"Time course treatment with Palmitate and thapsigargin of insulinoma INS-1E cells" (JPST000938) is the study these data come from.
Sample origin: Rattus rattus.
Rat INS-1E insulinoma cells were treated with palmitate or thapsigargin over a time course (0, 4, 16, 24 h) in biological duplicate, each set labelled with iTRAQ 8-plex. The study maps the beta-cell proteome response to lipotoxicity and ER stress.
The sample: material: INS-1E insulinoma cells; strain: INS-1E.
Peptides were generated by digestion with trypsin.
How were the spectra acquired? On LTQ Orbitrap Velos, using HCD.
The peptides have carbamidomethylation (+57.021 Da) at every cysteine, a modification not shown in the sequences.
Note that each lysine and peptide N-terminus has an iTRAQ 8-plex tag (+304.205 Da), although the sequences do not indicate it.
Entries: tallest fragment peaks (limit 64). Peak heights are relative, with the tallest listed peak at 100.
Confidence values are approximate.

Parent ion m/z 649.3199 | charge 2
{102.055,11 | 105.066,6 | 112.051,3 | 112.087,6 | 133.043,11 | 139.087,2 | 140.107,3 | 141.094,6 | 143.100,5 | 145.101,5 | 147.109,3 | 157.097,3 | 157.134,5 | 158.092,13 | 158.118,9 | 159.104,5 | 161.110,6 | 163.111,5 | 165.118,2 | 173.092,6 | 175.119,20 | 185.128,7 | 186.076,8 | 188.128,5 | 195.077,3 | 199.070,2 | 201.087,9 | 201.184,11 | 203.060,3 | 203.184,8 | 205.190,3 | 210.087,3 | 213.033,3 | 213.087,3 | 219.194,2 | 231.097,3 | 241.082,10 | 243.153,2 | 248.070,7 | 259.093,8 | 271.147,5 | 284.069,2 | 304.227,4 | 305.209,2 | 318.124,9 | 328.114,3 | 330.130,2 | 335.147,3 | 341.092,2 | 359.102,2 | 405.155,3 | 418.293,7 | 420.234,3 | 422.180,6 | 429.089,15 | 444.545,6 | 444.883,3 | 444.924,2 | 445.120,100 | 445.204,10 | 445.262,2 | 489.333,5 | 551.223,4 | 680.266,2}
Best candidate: LAEEESCR - secure
Modified residues: only the fixed ones
Chemical formula: C45[13C]7H88N15[15N]O20S
Error: -2.6 ppm
Bond coverage: 7 of 7
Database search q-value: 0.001
Protein: Golgi apparatus protein 1 (Glg1, Q62638)
Residues: 104-111
Order not fixed by the main ion series: none
Annotated peaks:
y1 +R 175.119
y2 +C 335.147
y3 +S 422.180
y4 +E 551.223
y5 +E 680.266
y6^2 +E 405.155
b1 +L 418.293
b2 +A 489.333
y1-NH3 158.092
y2-NH3 318.124
imm E 102.055
imm R-NH3 112.087
imm C(cam) 133.043
whole tag 305.209